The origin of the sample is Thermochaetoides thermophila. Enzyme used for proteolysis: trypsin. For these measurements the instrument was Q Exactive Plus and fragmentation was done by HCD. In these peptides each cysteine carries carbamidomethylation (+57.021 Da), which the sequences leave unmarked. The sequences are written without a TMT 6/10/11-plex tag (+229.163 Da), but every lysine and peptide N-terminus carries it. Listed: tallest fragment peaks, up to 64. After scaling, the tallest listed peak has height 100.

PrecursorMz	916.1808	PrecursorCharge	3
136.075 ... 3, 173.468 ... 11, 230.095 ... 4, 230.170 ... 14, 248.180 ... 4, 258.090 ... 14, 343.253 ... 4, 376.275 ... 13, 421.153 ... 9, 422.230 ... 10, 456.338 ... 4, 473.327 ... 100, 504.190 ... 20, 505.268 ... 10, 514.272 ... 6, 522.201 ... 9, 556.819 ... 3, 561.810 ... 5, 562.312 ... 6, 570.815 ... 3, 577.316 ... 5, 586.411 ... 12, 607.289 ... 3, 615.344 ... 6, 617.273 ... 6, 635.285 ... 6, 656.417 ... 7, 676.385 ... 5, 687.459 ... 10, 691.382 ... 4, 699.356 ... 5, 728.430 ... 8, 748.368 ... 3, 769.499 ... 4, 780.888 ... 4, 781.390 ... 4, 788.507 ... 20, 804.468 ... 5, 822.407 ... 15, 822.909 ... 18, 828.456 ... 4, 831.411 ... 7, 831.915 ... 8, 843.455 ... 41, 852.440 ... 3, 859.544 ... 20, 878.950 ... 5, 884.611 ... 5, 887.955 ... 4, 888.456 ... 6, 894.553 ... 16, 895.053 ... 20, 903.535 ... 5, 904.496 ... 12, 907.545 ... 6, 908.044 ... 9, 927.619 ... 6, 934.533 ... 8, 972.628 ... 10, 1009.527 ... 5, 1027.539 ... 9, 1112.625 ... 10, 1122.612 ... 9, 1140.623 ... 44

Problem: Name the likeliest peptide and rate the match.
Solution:
1) FTHLDPSIPCYTLIATTIPK	0.99

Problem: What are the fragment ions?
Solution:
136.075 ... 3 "imm Y", 173.468 ... 11 "unassigned", 230.095 ... 4 "int. PC-28", 230.170 ... 14 "tag ion", 248.180 ... 4 "unassigned", 258.090 ... 14 "int. PC", 343.253 ... 4 "unassigned", 376.275 ... 13 "y1", 421.153 ... 9 "int. PCY", 422.230 ... 10 "b5^2", 456.338 ... 4 "unassigned", 473.327 ... 100 "y2", 504.190 ... 20 "unassigned", 505.268 ... 10 "b7-18^2", 514.272 ... 6 "b7^2", 522.201 ... 9 "int. PCYT", 556.819 ... 3 "unassigned", 561.810 ... 5 "b8-18^2", 562.312 ... 6 "b8-18^2 13C", 570.815 ... 3 "b8^2", 577.316 ... 5 "unassigned", 586.411 ... 12 "y3", 607.289 ... 3 "unassigned", 615.344 ... 6 "b3", 617.273 ... 6 "unassigned", 635.285 ... 6 "int. PCYTL", 656.417 ... 7 "unassigned", 676.385 ... 5 "unassigned", 687.459 ... 10 "y4", 691.382 ... 4 "unassigned", 699.356 ... 5 "b10^2", 728.430 ... 8 "b4", 748.368 ... 3 "int. PCYTLI", 769.499 ... 4 "unassigned", 780.888 ... 4 "b11^2", 781.390 ... 4 "b11^2 13C", 788.507 ... 20 "y5", 804.468 ... 5 "unassigned", 822.407 ... 15 "b12-18^2", 822.909 ... 18 "b12-18^2 13C", 828.456 ... 4 "unassigned", 831.411 ... 7 "b12^2", 831.915 ... 8 "b12^2 13C", 843.455 ... 41 "b5", 852.440 ... 3 "unassigned", 859.544 ... 20 "y6", 878.950 ... 5 "b13-18^2", 884.611 ... 5 "unassigned", 887.955 ... 4 "b13^2", 888.456 ... 6 "b13^2 13C", 894.553 ... 16 "unassigned", 895.053 ... 20 "unassigned", 903.535 ... 5 "unassigned", 904.496 ... 12 "unassigned", 907.545 ... 6 "unassigned", 908.044 ... 9 "unassigned", 927.619 ... 6 "unassigned", 934.533 ... 8 "unassigned", 972.628 ... 10 "y7", 1009.527 ... 5 "b7-18", 1027.539 ... 9 "b7", 1112.625 ... 10 "a8", 1122.612 ... 9 "b8-18", 1140.623 ... 44 "b8"

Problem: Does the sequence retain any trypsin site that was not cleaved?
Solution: Zero.

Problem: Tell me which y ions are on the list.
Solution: y1, y2, y3, y4, y5, y6 and y7.

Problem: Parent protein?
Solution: Uncharacterized protein (CTHT_0017570, G0S2K7, Chaetomium thermophilum), residues 97 to 116.

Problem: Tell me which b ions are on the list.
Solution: b3, b4, b5, b7, b8, b10, b11, b12 and b13.